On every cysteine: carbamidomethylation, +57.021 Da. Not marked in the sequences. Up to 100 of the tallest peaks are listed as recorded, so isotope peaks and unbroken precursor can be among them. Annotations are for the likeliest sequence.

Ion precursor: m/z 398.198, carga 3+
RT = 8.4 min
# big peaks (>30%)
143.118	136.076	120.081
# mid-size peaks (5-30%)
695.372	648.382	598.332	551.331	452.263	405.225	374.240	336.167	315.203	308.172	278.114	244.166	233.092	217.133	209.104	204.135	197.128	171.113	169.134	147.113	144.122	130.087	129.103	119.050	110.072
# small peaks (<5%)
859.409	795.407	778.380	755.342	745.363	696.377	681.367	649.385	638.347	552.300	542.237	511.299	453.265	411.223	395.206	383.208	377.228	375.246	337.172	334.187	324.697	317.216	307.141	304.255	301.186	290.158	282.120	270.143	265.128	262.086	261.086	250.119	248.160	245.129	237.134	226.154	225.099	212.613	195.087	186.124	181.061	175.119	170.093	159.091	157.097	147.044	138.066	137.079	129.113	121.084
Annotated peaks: a2 143.118, Imm-Y 136.076, y1-H2O 129.103, y2 204.135, Imm-H 110.072, y1 147.113, y1-NH3 130.087, int(HGI) 308.172, y4 374.240, b2 171.113, a2 isotope 144.122, int(YN) 278.114, y6 598.332, Imm-Y isotope 137.079, y2-H2O 186.124, y7-CH4SO 681.367, y5 511.299, y7 745.363, y8-CH4SO 795.407, y8 859.409, int(NM(+15.99)) 262.086, int(SHG) 282.120, int(SHGI) 395.206, y3 317.216, y4 isotope 375.246, int(YN-CO) 250.119, int(SH) 225.099, int(HG) 195.087
Leading candidate: GIYNM(+15.99)SHGIGK [99%]
Modifications: oxidation on M5
Elemental formula: C51H81N15O16S
Monoisotopic mass: 1191.5706 Da
Matched intensity: 57%
Bonds covered: 9 of 10

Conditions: The protein sample was treated with trypsin for digestion. Measurements were performed with Q Exactive as the instrument.